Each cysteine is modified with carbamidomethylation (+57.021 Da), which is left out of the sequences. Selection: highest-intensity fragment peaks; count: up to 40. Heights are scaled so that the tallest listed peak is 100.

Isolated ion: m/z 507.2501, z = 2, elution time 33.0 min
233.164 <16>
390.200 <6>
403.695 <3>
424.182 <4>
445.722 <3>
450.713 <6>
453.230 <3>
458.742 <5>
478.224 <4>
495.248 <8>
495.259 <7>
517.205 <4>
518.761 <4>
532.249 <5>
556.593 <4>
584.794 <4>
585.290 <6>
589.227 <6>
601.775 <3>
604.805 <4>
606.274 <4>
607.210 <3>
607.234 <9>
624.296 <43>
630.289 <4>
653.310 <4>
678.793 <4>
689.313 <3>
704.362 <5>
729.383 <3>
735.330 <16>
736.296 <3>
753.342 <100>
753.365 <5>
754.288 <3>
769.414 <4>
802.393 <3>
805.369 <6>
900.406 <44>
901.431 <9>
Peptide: LFEESNFK
Confidence: 99%
Also possible: none close
Modified residues: none | Calculated monoisotopic mass: 1012.4866 Da | Mass error: -0.9 ppm | Intensity explained: 65% | Protein match: Potassium-transporting ATPase ATP-binding subunit (NEF87_001576, A0ABY6HPD0) | Organism: Candidatus Lokiarchaeum | Measured neutral mass: 1012.486 Da | Residues whose order the peaks leave open: N6-K8
Fragment ions: 233.164 a2, 390.200 b3, 450.713 y7++, 478.224 y4-NH3, 495.259 y4, 606.274 b5, 624.296 y5, 735.330 y6-H2O, 753.342 y6, 900.406 y7

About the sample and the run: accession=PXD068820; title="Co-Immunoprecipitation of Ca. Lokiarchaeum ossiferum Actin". Material from Candidatus Lokiarchaeum ossiferum was analysed. Sample conditions: material: formaldehyde-crosslinked cell lysate; treatment: IgG beads (control); extract: immunoprecipitation, on-bead digest. The sample was digested using trypsin. These spectra were measured on timsTOF HT.